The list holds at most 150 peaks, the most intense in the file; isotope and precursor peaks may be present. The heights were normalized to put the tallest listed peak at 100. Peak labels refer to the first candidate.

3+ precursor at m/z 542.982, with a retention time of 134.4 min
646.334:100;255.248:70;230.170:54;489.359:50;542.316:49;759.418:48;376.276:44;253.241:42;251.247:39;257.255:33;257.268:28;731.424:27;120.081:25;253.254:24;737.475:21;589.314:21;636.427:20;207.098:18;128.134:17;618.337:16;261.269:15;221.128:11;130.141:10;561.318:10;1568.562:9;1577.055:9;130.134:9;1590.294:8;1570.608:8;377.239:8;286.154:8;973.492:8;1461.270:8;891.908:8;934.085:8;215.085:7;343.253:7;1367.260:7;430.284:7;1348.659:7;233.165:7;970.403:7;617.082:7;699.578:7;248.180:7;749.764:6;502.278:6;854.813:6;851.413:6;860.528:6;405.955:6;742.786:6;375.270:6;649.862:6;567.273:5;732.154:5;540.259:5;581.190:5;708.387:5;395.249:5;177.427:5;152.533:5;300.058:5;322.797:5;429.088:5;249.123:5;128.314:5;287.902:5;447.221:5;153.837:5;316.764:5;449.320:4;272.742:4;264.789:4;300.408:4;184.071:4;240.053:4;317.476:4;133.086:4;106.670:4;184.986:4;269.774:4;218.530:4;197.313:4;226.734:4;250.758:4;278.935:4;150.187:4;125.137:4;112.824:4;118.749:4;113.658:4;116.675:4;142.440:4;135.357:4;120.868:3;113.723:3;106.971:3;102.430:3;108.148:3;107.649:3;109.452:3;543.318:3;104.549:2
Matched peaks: 120.081 (Imm-F), 128.134 (tag reporter), 130.134 (tag reporter), 130.141 (tag reporter), 230.170 (cleaved tag), 376.276 (y_1+), 489.359 (y_2+), 502.278 (b_4+), 561.318 (a_5+), 589.314 (b_5+), 618.337 (a_6+), 636.427 (y_3+), 646.334 (b_6+), 731.424 (a_7+), 737.475 (y_4+), 759.418 (b_7+), 973.492 (b_9-H2O+)
Possible sequences:
  (tmt)-GTGGSGIMTFLK(tmt), probability 0.99
Mods: a TMT 6/10/11-plex tag on the N-terminus and a TMT 6/10/11-plex tag on K12
Monoisotopic mass: 1625.9217 Da
Cleavages seen: 8 of 11
Precursor neutral mass: 1625.924 Da
Residues whose order the peaks leave open: G1-G4

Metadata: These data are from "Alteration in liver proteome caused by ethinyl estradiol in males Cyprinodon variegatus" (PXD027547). Sample source (organism): Cyprinodon variegatus. Recorded for this sample: run type: fraction series; material: liver; sex: male; TMT mix: 5 ethinyl estradiol 100 ng/L pools and 5 solvent control (DMSO) pools; time: 7 days exposure. Digestion was done with trypsin. Run on LTQ Orbitrap Elite.